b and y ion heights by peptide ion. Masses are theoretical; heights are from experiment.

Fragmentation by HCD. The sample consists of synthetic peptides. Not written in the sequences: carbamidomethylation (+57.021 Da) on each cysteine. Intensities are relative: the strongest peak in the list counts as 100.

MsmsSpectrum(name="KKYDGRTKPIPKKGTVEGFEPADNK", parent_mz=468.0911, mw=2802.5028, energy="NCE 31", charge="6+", peaks=[
    (129.102, 75, "b2(2+)"),
    (147.113, 13, "y1"),
    (257.197, 9, "b2"),
    (261.156, 57, "y2"),
    (272.640, 75, "y5(2+)"),
    (358.873, 2, "b9(3+)"),
    (374.709, 1, "b6(2+)"),
    (376.183, 42, "y3"),
    (396.568, 14, "b10(3+)"),
    (420.261, 2, "b3"),
    (425.233, 1, "b7(2+)"),
    (428.919, 3, "b11(3+)"),
    (447.220, 53, "y4"),
    (471.617, 1, "b12(3+)"),
    (489.280, 11, "b8(2+)"),
    (533.323, 6, "b14(3+)"),
    (535.287, 25, "b4"),
    (537.806, 4, "b9(2+)"),
    (544.273, 100, "y5"),
    (567.005, 3, "b15(3+)"),
    (594.348, 27, "b10(2+)"),
    (600.028, 7, "b16(3+)"),
    (643.042, 7, "b17(3+)"),
    (662.049, 39, "b18(3+)"),
    (711.072, 16, "b19(3+)"),
    (799.480, 4, "b14(2+)"),
    (849.458, 2, "b7"),
    (977.553, 2, "b8")
])

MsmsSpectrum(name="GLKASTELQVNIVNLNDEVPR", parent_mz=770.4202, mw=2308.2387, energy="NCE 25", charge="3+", peaks=[
    (171.113, 7, "b2"),
    (175.119, 10, "y1"),
    (272.172, 58, "y2"),
    (371.240, 15, "y3"),
    (400.729, 8, "b8(2+)"),
    (464.759, 22, "b9(2+)"),
    (478.743, 7, "y8(2+)"),
    (500.283, 12, "y4"),
    (514.293, 14, "b10(2+)"),
    (571.314, 29, "b11(2+)"),
    (615.310, 20, "y5"),
    (627.856, 28, "b12(2+)"),
    (687.367, 22, "b7"),
    (729.353, 64, "y6"),
    (800.451, 16, "b8"),
    (842.437, 26, "y7"),
    (928.510, 33, "b9"),
    (956.480, 100, "y8"),
    (1027.578, 22, "b10"),
    (1055.548, 75, "y9"),
    (1141.621, 17, "b11"),
    (1168.632, 13, "y10"),
    (1254.705, 10, "b12"),
    (1282.675, 26, "y11"),
    (1381.743, 8, "y12")
])

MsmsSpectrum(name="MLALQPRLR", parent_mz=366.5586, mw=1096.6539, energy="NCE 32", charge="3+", peaks=[
    (175.119, 22, "y1"),
    (245.132, 4, "b2"),
    (271.182, 11, "y4(2+)"),
    (288.203, 5, "y2"),
    (316.169, 1, "b3"),
    (335.211, 7, "y5(2+)"),
    (391.753, 18, "y6(2+)"),
    (427.272, 100, "y7(2+)"),
    (444.304, 1, "y3"),
    (483.814, 60, "y8(2+)"),
    (541.357, 16, "y4"),
    (669.415, 5, "y5"),
    (782.500, 2, "y6"),
    (853.537, 1, "y7")
])

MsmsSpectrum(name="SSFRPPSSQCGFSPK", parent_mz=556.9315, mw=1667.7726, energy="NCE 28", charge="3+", peaks=[
    (147.113, 4, "y1"),
    (175.071, 23, "b2"),
    (239.624, 1, "b4(2+)"),
    (244.166, 30, "y2"),
    (288.150, 7, "b5(2+)"),
    (331.198, 7, "y3"),
    (336.677, 3, "b6(2+)"),
    (348.163, 5, "y6(2+)"),
    (380.193, 2, "b7(2+)"),
    (412.192, 3, "y7(2+)"),
    (423.709, 3, "b8(2+)"),
    (455.708, 2, "y8(2+)"),
    (478.241, 17, "b4"),
    (487.738, 5, "b9(2+)"),
    (535.287, 54, "y5"),
    (547.750, 2, "y10(2+)"),
    (567.753, 4, "b10(2+)"),
    (575.294, 1, "b5"),
    (596.264, 18, "b11(2+)"),
    (596.277, 18, "y11(2+)"),
    (669.798, 1, "b12(2+)"),
    (672.346, 3, "b6"),
    (674.327, 19, "y12(2+)"),
    (695.318, 37, "y6"),
    (747.862, 100, "y13(2+)"),
    (759.378, 10, "b7"),
    (791.378, 24, "y14(2+)"),
    (823.377, 7, "y7"),
    (846.410, 8, "b8"),
    (910.409, 6, "y8"),
    (974.469, 6, "b9"),
    (997.441, 3, "y9"),
    (1191.521, 4, "b11"),
    (1191.546, 4, "y11"),
    (1338.590, 1, "b12")
])

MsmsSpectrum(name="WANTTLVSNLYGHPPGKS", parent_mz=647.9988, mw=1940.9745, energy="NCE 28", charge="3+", peaks=[
    (106.050, 2, "y1"),
    (234.145, 1, "y2"),
    (258.124, 32, "b2"),
    (291.166, 2, "y3"),
    (372.167, 8, "b3"),
    (388.219, 11, "y4"),
    (421.711, 5, "y8(2+)"),
    (473.214, 5, "b4"),
    (478.253, 3, "y9(2+)"),
    (485.272, 100, "y5"),
    (535.275, 6, "y10(2+)"),
    (578.791, 13, "y11(2+)"),
    (622.331, 6, "y6"),
    (628.325, 22, "y12(2+)"),
    (679.352, 25, "y7"),
    (684.867, 16, "y13(2+)"),
    (687.346, 3, "b6"),
    (735.391, 17, "y14(2+)"),
    (785.915, 9, "y15(2+)"),
    (786.414, 11, "b7"),
    (826.415, 6, "b15(2+)"),
    (842.416, 37, "y8"),
    (842.936, 27, "y16(2+)"),
    (878.455, 18, "y17(2+)"),
    (955.500, 8, "y9"),
    (987.489, 4, "b9"),
    (1069.542, 10, "y10"),
    (1156.575, 27, "y11"),
    (1255.643, 15, "y12"),
    (1368.727, 3, "y13")
])

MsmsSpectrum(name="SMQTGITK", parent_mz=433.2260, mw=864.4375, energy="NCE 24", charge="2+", peaks=[
    (147.113, 10, "y1"),
    (219.080, 26, "b2"),
    (248.160, 12, "y2"),
    (324.190, 7, "y6(2+)"),
    (347.138, 2, "b3"),
    (361.245, 1, "y3"),
    (389.710, 14, "y7(2+)"),
    (418.266, 11, "y4"),
    (519.314, 33, "y5"),
    (647.372, 100, "y6"),
    (778.413, 5, "y7")
])

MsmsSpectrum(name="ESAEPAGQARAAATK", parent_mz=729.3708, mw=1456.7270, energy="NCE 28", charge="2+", peaks=[
    (147.113, 7, "y1"),
    (217.082, 4, "b2"),
    (248.160, 13, "y2"),
    (288.119, 15, "b3"),
    (319.198, 8, "y3"),
    (390.235, 2, "y4"),
    (417.162, 18, "b4"),
    (437.249, 1, "y9(2+)"),
    (461.272, 2, "y5"),
    (514.214, 1, "b5"),
    (521.294, 100, "y11(2+)"),
    (585.251, 2, "b6"),
    (585.815, 15, "y12(2+)"),
    (605.794, 1, "b13(2+)"),
    (617.373, 3, "y6"),
    (621.333, 15, "y13(2+)"),
    (656.318, 4, "b14(2+)"),
    (664.849, 16, "y14(2+)"),
    (688.410, 6, "y7"),
    (770.332, 2, "b8"),
    (816.469, 3, "y8"),
    (873.490, 12, "y9"),
    (944.527, 7, "y10"),
    (997.470, 2, "b10"),
    (1041.580, 89, "y11"),
    (1068.507, 1, "b11"),
    (1139.544, 6, "b12"),
    (1170.623, 4, "y12"),
    (1210.581, 9, "b13"),
    (1241.660, 2, "y13"),
    (1311.629, 6, "b14")
])

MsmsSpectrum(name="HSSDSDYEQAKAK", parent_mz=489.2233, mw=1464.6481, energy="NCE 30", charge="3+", peaks=[
    (147.113, 24, "y1"),
    (218.150, 19, "y2"),
    (225.098, 51, "b2"),
    (312.130, 5, "b3"),
    (346.245, 8, "y3"),
    (396.643, 5, "b7(2+)"),
    (417.282, 21, "y4"),
    (419.227, 19, "y7(2+)"),
    (427.157, 9, "b4"),
    (514.189, 5, "b5"),
    (545.341, 34, "y5"),
    (629.216, 100, "b6"),
    (664.802, 8, "y12(2+)"),
    (674.383, 36, "y6"),
    (792.279, 36, "b7")
])

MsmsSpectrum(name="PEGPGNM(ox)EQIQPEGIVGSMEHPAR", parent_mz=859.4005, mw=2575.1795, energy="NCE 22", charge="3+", peaks=[
    (175.119, 7, "y1"),
    (227.103, 21, "b2"),
    (284.124, 32, "b3"),
    (343.209, 22, "y3"),
    (414.195, 3, "y7(2+)"),
    (442.706, 12, "y8(2+)"),
    (480.268, 15, "y4"),
    (492.240, 23, "y9(2+)"),
    (548.782, 4, "y10(2+)"),
    (552.241, 4, "b6"),
    (577.293, 9, "y11(2+)"),
    (609.310, 9, "y5"),
    (690.340, 100, "y13(2+)"),
    (740.351, 8, "y6"),
    (754.370, 16, "y14(2+)"),
    (810.912, 6, "y15(2+)"),
    (827.383, 18, "y7"),
    (884.404, 58, "y8"),
    (956.378, 23, "b9"),
    (983.473, 41, "y9"),
    (1069.462, 19, "b10"),
    (1096.557, 5, "y10"),
    (1117.496, 13, "b21(2+)"),
    (1153.578, 11, "y11"),
    (1175.549, 6, "y22(2+)"),
    (1197.521, 62, "b11"),
    (1379.674, 34, "y13"),
    (1480.637, 7, "b14")
])

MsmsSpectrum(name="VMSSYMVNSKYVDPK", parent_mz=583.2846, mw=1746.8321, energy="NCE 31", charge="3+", peaks=[
    (147.113, 9, "y1"),
    (231.116, 15, "b2"),
    (244.166, 100, "y2"),
    (318.148, 2, "b3"),
    (359.193, 3, "y3"),
    (405.180, 1, "b4"),
    (458.261, 1, "y4"),
    (475.751, 1, "y8(2+)"),
    (525.285, 1, "y9(2+)"),
    (568.244, 2, "b5"),
    (590.805, 3, "y10(2+)"),
    (621.324, 3, "y5"),
    (672.337, 3, "y11(2+)"),
    (695.331, 1, "b12(2+)"),
    (699.284, 1, "b6"),
    (715.853, 2, "y12(2+)"),
    (749.419, 1, "y6"),
    (759.369, 12, "y13(2+)"),
    (824.889, 3, "y14(2+)"),
    (836.451, 3, "y7"),
    (950.494, 6, "y8"),
    (1049.563, 5, "y9"),
    (1180.603, 3, "y10"),
    (1290.586, 1, "b11"),
    (1343.666, 1, "y11")
])

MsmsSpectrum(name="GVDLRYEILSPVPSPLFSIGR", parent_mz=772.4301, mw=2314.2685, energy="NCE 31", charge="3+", peaks=[
    (157.097, 9, "b2"),
    (175.119, 1, "y1"),
    (232.140, 1, "y2"),
    (272.124, 1, "b3"),
    (345.224, 1, "y3"),
    (395.235, 25, "y7(2+)"),
    (417.211, 1, "b7(2+)"),
    (432.257, 5, "y4"),
    (438.751, 2, "y8(2+)"),
    (473.753, 2, "b8(2+)"),
    (487.277, 16, "y9(2+)"),
    (536.811, 1, "y10(2+)"),
    (541.309, 2, "b5"),
    (573.811, 3, "b10(2+)"),
    (579.325, 13, "y5"),
    (585.338, 1, "y11(2+)"),
    (622.338, 7, "b11(2+)"),
    (692.409, 4, "y6"),
    (789.462, 25, "y7"),
    (833.415, 12, "b7"),
    (876.494, 10, "y8"),
    (946.499, 18, "b8"),
    (973.547, 100, "y9"),
    (1059.583, 13, "b9"),
    (1072.615, 5, "y10"),
    (1146.615, 23, "b10"),
    (1169.668, 17, "y11"),
    (1256.700, 5, "y12"),
    (1342.737, 17, "b12")
])

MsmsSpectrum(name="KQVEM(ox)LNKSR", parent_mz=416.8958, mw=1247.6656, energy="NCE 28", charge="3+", peaks=[
    (175.119, 15, "y1"),
    (252.648, 13, "y4(2+)"),
    (262.151, 41, "y2"),
    (309.190, 12, "y5(2+)"),
    (356.229, 11, "b3"),
    (382.708, 27, "y6(2+)"),
    (447.229, 20, "y7(2+)"),
    (485.272, 15, "b4"),
    (496.763, 72, "y8(2+)"),
    (504.289, 75, "y4"),
    (560.793, 100, "y9(2+)"),
    (617.373, 33, "y5"),
    (632.307, 17, "b5"),
    (893.451, 15, "y7")
])

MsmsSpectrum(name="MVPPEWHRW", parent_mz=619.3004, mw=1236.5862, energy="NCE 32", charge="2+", peaks=[
    (205.097, 3, "y1"),
    (231.116, 4, "b2"),
    (361.198, 2, "y2"),
    (407.193, 1, "y5(2+)"),
    (455.720, 39, "y6(2+)"),
    (498.257, 4, "y3"),
    (504.246, 100, "y7(2+)"),
    (684.336, 12, "y4"),
    (813.379, 11, "y5"),
    (910.432, 37, "y6"),
    (1007.485, 26, "y7")
])

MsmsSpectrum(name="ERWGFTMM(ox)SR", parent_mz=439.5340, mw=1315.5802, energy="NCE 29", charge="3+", peaks=[
    (175.119, 52, "y1"),
    (205.097, 24, "y3(2+)"),
    (262.151, 46, "y2"),
    (270.617, 21, "y4(2+)"),
    (286.151, 12, "b2"),
    (409.186, 97, "y3"),
    (529.252, 83, "b4"),
    (540.227, 100, "y4"),
    (641.275, 47, "y5"),
    (676.320, 76, "b5"),
    (777.368, 38, "b6")
])